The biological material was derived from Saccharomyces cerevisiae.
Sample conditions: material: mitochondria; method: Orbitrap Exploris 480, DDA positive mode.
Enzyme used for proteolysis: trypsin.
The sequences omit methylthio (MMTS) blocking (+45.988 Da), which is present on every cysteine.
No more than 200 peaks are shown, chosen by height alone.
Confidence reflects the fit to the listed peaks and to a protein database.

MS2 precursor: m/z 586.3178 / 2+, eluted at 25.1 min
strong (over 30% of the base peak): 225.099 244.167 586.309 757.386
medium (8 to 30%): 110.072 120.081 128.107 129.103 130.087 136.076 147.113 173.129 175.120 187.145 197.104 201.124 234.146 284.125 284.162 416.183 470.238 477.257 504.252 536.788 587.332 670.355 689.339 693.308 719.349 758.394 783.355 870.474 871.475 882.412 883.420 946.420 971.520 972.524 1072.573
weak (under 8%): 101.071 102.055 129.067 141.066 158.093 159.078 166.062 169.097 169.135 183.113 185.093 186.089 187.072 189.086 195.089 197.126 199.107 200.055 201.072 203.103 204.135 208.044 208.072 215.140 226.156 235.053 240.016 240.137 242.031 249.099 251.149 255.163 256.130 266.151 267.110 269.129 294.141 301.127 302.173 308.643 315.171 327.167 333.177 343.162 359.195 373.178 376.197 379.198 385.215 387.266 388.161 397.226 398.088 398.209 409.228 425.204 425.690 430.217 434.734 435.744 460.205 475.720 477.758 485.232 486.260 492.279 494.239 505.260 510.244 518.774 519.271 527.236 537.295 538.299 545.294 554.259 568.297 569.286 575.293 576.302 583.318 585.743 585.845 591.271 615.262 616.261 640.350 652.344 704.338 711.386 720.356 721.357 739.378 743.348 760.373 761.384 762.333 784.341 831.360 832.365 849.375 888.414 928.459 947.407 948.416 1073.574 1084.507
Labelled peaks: {"147.11": "y1", "204.14": "y2", "333.18": "y3", "470.24": "y4", "583.32": "y5", "670.36": "y6", "757.39": "y7", "379.20": "y7++", "870.47": "y8", "435.74": "y8++", "971.52": "y9", "486.26": "y9++", "1072.57": "y10", "536.79": "y10++", "201.12": "b2", "302.17": "b3", "129.10": "y1-H2O", "130.09": "y1-NH3", "315.17": "y3-H2O", "652.34": "y6-H2O", "327.17": "y6-NH3++", "739.38": "y7-H2O", "477.26": "y9-H2O++", "183.11": "b2-H2O", "284.16": "b3-H2O", "173.13": "a2", "102.06": "immonium E", "110.07": "immonium H", "477.76": "y9-H2O++ iso1", "537.30": "y10++ iso1", "758.39": "y7 iso1", "871.48": "y8 iso1", "972.52": "y9 iso1", "1073.57": "y10 iso1"}
Top hit: VTTLSSIHEGK (0.99)
PTMs: none
Chemical formula: C50H86N14O18
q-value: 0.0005
Source protein: Altered inheritance of mitochondria protein 9, mitochondrial (AIM9, P40053)
Cleavage: one end was not made by the enzyme
Order not shown by the fragments: none